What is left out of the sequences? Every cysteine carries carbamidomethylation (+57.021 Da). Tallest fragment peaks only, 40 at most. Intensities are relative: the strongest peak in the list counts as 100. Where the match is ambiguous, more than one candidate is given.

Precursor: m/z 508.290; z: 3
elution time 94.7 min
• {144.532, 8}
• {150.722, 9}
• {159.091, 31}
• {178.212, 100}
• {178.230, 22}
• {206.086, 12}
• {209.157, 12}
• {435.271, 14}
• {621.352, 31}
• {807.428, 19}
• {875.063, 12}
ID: KIYPTIWWLFR
Est. probability: 90%
Close rivals: none close
Modifications: none
Monoisotopic mass: 1521.8496 Da
From protein: Glucose-6-phosphate 1-dehydrogenase (G6PD, P11413)
Position in protein: 47-57
Stretches of unproven order: K1-I6, L9-R11
Fragment annotation:
435.271,y3
621.352,y4
807.428,y5
159.091,Imm-W

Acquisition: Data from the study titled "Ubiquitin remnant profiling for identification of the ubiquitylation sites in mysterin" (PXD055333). The sample originates from Homo sapiens. Sample details: strain: HEK293T; material: cells; genotype: mysterin RZ finger mutant (H4509A) overexpression; extract: K-ε-GG ubiquitin remnant peptide enrichment. The proteins were cleaved with trypsin. The peptide ions were fragmented by HCD; the mass spectrometer was Orbitrap Fusion Lumos.